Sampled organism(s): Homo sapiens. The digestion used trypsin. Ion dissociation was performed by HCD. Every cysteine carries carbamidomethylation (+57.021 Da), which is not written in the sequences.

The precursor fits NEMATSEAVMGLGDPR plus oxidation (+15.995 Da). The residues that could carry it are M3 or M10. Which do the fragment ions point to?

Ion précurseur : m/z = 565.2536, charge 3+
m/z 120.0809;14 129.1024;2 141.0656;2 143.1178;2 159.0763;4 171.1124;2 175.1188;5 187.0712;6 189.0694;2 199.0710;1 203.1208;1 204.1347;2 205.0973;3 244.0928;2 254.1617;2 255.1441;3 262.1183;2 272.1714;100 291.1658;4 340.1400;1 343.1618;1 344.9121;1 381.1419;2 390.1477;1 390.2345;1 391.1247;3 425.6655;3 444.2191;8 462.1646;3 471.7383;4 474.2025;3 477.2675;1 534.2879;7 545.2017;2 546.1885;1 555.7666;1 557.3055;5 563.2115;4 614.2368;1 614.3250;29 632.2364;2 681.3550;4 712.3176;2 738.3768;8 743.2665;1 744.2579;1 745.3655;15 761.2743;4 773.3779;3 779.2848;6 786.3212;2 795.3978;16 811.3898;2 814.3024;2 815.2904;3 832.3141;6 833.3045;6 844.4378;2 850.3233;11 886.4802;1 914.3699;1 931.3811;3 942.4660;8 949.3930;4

What is seen for y7 at 745.3655, b7 at 779.2848 and b8 at 850.3233 fits M3 and does not fit M10. The answer is M3, corresponding to NEM(ox)ATSEAVMGLGDPR.

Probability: 0.99
Fragment annotation: 143.1178 (int(AV-CO)), 171.1124 (int(AV)), 175.1188 (y1), 189.0694 (int(MG)), 244.0928 (b2), 254.1617 (y2-H2O), 255.1441 (y2-NH3), 272.1714 (y2), 343.1618 (int(GLGD)), 391.1247 (b3), 444.2191 (y4), 462.1646 (b4), 545.2017 (b5-H2O), 546.1885 (b5-NH3), 557.3055 (y5), 563.2115 (b5), 614.3250 (y6), 632.2364 (b6-H2O), 745.3655 (y7), 761.2743 (b7-H2O), 779.2848 (b7), 786.3212 (b8-CH4SO), 832.3141 (b8-H2O), 833.3045 (b8-NH3), 844.4378 (y8), 850.3233 (b8), 931.3811 (b9-H2O), 949.3930 (b9)